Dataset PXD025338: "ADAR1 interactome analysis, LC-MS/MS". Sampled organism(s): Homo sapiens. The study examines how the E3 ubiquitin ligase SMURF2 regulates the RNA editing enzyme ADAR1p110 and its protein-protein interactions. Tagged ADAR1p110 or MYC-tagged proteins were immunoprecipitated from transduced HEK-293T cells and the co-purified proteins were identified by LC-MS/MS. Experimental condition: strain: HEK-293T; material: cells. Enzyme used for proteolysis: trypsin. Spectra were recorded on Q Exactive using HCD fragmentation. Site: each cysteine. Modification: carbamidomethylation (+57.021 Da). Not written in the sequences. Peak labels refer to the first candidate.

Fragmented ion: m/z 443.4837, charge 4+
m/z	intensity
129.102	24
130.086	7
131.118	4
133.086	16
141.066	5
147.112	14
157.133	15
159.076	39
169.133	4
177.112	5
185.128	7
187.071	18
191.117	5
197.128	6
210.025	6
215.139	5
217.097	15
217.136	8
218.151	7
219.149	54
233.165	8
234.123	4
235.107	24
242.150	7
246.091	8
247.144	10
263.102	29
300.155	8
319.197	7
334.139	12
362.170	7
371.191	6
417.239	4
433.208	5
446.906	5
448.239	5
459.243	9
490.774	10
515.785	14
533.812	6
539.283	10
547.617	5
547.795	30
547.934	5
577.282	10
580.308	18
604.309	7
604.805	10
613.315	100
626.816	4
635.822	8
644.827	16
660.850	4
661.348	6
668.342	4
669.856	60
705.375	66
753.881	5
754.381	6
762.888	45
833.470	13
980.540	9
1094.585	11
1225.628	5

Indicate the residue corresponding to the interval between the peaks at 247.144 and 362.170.
gap=115.026; residue=aspartate (D); residue mass=115.027

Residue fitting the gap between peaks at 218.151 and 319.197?
The residue mass of threonine (T) is 101.048, which matches the gap of 101.046.

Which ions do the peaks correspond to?
129.10: y1-H2O+
130.09: y1-NH3+
147.11: y1+
157.13: AI-CO internal
159.08: DA-CO internal
185.13: AI internal
187.07: DA internal
218.15: y2+
219.15: a2+
235.11: FD-CO internal
246.09: MN internal
247.14: b2+
263.10: FD internal
300.16: DAI internal
319.20: y3+
334.14: FDA internal
362.17: b3+
417.24: y7++
433.21: b4+
446.91: y11+++
448.24: y4+
490.77: y8++
539.28: y9-NH3++
547.80: y9++
577.28: y5+
604.31: y10-H2O++
604.81: y10-NH3++
613.32: y10++
660.85: y11-H2O++
661.35: y11-NH3++
669.86: y11++
705.38: y6+
753.88: y13-H2O++
754.38: y13-NH3++
762.89: y13++
833.47: y7+
980.54: y8+
1094.59: y9+
1225.63: y10+

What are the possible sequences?
VFDAIMNFKKEETAK, confident, 99%

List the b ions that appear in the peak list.
b2, b3 and b4.